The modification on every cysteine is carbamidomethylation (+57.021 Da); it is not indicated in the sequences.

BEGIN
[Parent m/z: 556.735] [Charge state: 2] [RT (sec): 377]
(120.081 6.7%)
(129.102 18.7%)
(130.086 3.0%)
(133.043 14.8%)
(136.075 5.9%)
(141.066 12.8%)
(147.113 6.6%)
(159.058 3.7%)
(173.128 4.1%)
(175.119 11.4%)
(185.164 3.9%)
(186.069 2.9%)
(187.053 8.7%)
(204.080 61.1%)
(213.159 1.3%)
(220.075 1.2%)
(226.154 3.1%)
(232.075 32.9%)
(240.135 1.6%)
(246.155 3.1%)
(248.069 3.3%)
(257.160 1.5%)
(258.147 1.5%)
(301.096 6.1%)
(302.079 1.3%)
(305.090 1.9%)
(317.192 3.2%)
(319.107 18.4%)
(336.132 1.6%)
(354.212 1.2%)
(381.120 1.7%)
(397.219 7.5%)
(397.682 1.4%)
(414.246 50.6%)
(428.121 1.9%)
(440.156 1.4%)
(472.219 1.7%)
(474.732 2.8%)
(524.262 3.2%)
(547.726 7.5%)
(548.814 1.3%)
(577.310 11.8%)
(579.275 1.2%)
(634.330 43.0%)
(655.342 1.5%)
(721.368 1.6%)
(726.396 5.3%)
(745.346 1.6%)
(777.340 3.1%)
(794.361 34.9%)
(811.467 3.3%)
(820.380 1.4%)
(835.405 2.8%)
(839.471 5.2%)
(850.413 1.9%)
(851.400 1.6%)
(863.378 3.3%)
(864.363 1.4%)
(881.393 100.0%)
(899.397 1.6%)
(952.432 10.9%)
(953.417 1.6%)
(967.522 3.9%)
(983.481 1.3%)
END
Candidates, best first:
1. CASCGYPAAR: confident, 99%
Backbone bonds with an ion: 9 of 9
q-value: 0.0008
Protein: FAS-associated factor 1 (FAF1, A0A2B4S0W8)
Residues: 563-572
Neutral mass: 1111.455 Da
Ion assignments: {"133.043": "a1", "136.075": "imm Y", "175.119": "y1", "204.080": "a2", "220.075": "int SC-CO", "232.075": "b2", "240.135": "int PAA", "246.155": "y2", "248.069": "int SC", "301.096": "b3-H2O", "305.090": "int SCG", "317.192": "y3", "319.107": "b3", "381.120": "int CGY", "397.219": "y4-NH3", "397.682": "y7^2", "414.246": "y4", "547.726": "prec-H2O^2", "577.310": "y5", "634.330": "y6", "777.340": "y7-NH3", "794.361": "y7", "863.378": "y8-H2O", "864.363": "y8-NH3", "881.393": "y8", "952.432": "y9"}

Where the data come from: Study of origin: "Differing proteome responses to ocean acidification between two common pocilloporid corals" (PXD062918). Organism(s): Stylophora pistillata. The sample: material: whole body tissue; treatment: seawater pCO2 ~940 ppm; time: 62 days; medium: seawater at 28 C; method: Q Exactive HF, label-free. For digestion, trypsin was used. Peptide fragmentation: HCD.